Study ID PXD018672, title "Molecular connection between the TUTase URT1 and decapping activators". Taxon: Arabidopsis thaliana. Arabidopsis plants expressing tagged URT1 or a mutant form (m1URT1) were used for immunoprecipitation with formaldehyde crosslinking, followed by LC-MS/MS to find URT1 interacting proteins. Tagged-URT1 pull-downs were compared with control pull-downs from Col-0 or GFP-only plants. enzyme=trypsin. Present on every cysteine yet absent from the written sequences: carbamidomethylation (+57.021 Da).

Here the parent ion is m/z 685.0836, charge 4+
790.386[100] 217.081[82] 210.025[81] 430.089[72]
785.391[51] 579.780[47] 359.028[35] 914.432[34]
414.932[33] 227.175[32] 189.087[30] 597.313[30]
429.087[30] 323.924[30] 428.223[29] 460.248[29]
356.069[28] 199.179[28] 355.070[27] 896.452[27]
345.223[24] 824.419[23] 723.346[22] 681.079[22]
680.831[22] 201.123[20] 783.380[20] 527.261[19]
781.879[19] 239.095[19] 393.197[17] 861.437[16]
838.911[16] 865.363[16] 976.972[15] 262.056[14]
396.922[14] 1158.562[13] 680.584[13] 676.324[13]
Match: RVGN[Deamidated]DRHLICIEDPFETSHDLGR
Estimated probability: 0.80
Measured neutral mass: 2736.305 Da
Fragment annotation: 345.223 is y3 +LGR; 460.248 is y4 +D; 597.313 is y5 +H; 785.391 is y7 +TS; 393.197 is y7^2; 914.432 is y8 +E; 1158.562 is y10 +PF; 579.780 is y10^2; 428.223 is b4; 790.386 is b13^2; 527.261 is b13^3; 838.911 is b14^2 +P; 976.972 is b16^2 +FE; 781.879 is b13-17^2; 680.584 is p-18^4; 680.831 is p-17^4; 681.079 is p-17^4 13C